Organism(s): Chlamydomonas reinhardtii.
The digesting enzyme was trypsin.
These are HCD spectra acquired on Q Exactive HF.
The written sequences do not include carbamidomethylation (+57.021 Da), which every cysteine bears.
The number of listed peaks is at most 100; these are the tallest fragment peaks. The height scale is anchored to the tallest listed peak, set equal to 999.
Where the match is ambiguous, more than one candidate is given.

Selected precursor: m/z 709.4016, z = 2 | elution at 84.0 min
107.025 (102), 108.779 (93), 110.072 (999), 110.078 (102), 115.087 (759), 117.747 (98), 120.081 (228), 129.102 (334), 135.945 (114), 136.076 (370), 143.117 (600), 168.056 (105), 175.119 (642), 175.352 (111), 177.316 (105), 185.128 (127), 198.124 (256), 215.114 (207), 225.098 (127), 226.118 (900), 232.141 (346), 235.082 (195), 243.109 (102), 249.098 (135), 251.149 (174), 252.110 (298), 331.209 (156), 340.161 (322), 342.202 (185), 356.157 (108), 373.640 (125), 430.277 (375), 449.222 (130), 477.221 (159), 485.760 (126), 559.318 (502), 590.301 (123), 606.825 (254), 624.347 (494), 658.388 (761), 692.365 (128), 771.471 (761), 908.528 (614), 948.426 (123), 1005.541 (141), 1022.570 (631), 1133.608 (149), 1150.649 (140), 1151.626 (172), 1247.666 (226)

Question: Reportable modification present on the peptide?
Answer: No, none.

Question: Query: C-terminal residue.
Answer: Arginine (R)

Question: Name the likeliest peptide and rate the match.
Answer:
1. GIPQNHLVEVVGR (very strong)

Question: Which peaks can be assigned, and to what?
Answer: 110.07 Imm-H | 143.12 a2 | 175.12 y1 | 198.12 internal PQ-CO | 215.11 y2-NH3 | 226.12 internal PQ | 232.14 y2 | 243.11 internal QN | 251.15 internal HL | 252.11 internal NH | 331.21 y3 | 340.16 internal PQN | 342.20 internal LVE | 430.28 y4 | 477.22 internal PQNH | 485.76 b9-H2O++ | 559.32 y5 | 590.30 internal PQNHL | 624.35 y11++ | 658.39 y6 | 771.47 y7 | 908.53 y8 | 1005.54 y9-NH3 | 1022.57 y9 | 1133.61 y10-NH3